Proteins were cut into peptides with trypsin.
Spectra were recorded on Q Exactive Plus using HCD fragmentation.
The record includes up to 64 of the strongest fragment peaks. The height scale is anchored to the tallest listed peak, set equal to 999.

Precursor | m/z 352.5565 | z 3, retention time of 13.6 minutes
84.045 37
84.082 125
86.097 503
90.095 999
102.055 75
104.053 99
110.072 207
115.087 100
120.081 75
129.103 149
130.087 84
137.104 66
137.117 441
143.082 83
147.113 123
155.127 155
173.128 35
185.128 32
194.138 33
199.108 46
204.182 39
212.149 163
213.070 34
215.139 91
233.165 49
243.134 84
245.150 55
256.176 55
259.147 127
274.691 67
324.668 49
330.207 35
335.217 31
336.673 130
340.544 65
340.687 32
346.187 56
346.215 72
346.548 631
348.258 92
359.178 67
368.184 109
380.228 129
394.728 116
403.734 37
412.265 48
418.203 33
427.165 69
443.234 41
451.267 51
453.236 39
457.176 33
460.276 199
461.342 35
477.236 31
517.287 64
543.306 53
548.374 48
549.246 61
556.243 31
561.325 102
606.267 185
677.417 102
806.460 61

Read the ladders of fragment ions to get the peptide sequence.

In neutral form, the 3+ precursor at m/z 352.5565 has a mass of 1054.648 Da.

y ladder, starting at 19.018 for water plus a proton, read from the C-terminus:
y1 155.127: +136.109 = K(+8.01)
y2 212.149: +57.022 = G
y3 348.258: +136.109 = K(+8.01)
y4 461.342: +113.084 = L/I
y5 548.374: +87.032 = S
y6 677.417: +129.043 = E
y7 806.460: +129.043 = E
Interval from the last y ion to the full peptide (MH+): 249.19 = a stretch that the mass alone does not identify

Result: [249.19]EESLK(+8.01)GK(+8.01), incomplete where a mass is shown. Leu and Ile weigh the same, so both are written L.

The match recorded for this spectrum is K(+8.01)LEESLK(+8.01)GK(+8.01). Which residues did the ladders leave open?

249.19 = K(+8.01)L (calculated 249.193)
Total: 1054.645 Da calculated, 1054.648 Da from the precursor.

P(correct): 99%
Peak annotations: E-H2O immonium = 84.045 | L/I immonium = 86.097 | E immonium = 102.055 | y1-H2O = 137.117 | y1 = 155.127 | y2-H2O = 194.138 | y2 = 212.149 | y5^2 = 274.691 | y6-H2O^2 = 330.207 | parent-H2O^3 = 346.548 | y3 = 348.258 | y7-H2O^2 = 394.728 | y7^2 = 403.734 | b8^2 = 451.267 | y8^2 = 460.276 | y4 = 461.342 | y5 = 548.374 | y6 = 677.417 | y7 = 806.460